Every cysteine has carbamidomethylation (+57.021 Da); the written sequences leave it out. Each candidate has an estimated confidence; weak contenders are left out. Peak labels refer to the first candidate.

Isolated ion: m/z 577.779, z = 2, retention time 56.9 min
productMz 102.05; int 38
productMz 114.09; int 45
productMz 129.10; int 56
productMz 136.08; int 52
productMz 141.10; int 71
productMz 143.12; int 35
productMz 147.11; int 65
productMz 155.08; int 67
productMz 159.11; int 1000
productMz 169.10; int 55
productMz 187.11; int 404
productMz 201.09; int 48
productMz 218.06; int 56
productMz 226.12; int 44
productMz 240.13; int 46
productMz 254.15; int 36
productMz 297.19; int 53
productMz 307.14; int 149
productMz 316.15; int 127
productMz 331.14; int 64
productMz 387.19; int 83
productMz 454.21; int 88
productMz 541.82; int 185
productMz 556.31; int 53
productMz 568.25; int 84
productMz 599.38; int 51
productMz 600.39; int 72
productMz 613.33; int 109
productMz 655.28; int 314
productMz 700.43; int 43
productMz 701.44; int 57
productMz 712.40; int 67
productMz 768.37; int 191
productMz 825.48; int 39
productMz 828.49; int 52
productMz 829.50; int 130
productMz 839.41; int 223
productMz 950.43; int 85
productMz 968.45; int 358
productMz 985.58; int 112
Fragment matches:
147.11,y1 +K
307.14,y2 +C
454.21,y3 +F
568.25,y4 +N
655.28,y5 +S
768.37,y6 +L
839.41,y7 +A
968.45,y8 +E
187.11,b2 +SV
316.15,b3 +E
387.19,b4 +A
129.10,y1-18
950.43,y8-18
169.10,b2-18
159.11,a2
201.09,internal-EA
102.05,E immonium
Best candidate: SVEALSNFCK
Match probability: 0.99
Elemental formula: C49H79N13O17S | Observed mass: 1153.543 Da | Stretches of unproven order: S1-V2
Probable second peptide in the scan: GCLLVGPPGTGK, 2+, precursor 578.31. Ions: b2 218.06, b3 331.14, y6 556.31, y7 613.33, y8 712.40, y9 825.48

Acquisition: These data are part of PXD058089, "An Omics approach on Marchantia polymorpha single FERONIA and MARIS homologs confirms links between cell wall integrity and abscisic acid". The sample originates from Marchantia polymorpha. Sample details: run type: fraction series; material: thallus with rhizoids; pooled conditions: Tak-1, Tak-2, Mpfer-1, Mpmri-1; extract: strong cation exchange fractionation; fraction: SCX fraction 6. Protease for the digest: trypsin. Data were collected with HCD fragmentation on Q Exactive Plus.